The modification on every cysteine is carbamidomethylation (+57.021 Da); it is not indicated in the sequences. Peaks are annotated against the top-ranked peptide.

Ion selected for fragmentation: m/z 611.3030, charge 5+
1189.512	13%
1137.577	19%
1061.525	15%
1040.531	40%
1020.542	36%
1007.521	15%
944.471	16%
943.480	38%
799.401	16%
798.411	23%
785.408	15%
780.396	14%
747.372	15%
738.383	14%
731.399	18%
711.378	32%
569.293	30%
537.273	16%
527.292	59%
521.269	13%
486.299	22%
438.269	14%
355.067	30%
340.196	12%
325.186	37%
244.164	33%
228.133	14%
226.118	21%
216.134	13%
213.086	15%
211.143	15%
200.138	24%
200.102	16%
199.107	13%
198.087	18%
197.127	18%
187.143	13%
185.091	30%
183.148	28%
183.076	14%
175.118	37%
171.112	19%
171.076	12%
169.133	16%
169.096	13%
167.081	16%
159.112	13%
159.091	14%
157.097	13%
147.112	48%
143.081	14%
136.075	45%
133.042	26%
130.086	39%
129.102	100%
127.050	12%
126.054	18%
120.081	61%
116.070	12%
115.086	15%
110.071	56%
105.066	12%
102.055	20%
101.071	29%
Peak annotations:
147.112 y1+ +K
486.299 y5+
731.399 y8+ +ASS
943.480 y10+ +PD
1040.531 y11+ +P
1137.577 y12+ +P
569.293 y12++
527.292 b5+
711.378 b7+ +PS
798.411 b8+ +S
1189.512 b12+
129.102 y1-H2O+
130.086 y1-NH3+
780.396 b8-H2O+
325.186 int(PLN)
340.196 int(PGGK)
438.269 int(PLNI)
133.042 immonium C(cam)
Best candidate: (+26)-IRGSSPSSCGSSPLNITSTPPPDASSPGGKK [very low]

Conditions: Origin (species): Homo sapiens. Protease used: trypsin. Instrument: Q Exactive, HCD.